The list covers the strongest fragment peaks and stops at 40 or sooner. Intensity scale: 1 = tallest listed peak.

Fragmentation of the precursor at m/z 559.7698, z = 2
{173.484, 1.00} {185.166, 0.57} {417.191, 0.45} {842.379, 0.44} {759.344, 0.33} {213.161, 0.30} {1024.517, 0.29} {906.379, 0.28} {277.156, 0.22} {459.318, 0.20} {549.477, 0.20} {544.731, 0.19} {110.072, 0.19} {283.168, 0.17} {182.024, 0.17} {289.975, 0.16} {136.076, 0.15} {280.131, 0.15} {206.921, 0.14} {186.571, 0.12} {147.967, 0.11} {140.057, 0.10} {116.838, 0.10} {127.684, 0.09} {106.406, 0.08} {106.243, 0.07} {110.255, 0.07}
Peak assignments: [(280.131, "y2 +NF"), (417.191, "y3 +H"), (759.344, "y7"), (906.379, "y8 +M(ox)"), (213.161, "b2 +VI"), (842.379, "y8-64"), (185.166, "a2"), (110.072, "imm. H")]
Proposed peptide: VIM(ox)GDGIHNF (confidence 70%) / VIM(ox)GDGLHNF (confidence 20%)

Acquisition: The specimen is from Homo sapiens. Sample conditions: run type: fraction series; strain: SK-N-MC expressing HLA-A*02:01; material: cells; health: Ewing sarcoma; treatment: untreated; extract: HLA class I peptides (bb7.2 immunoprecipitation); fraction: 1. Take into account that no protease digestion was applied to these peptides. The instrument in this experiment was Orbitrap Fusion.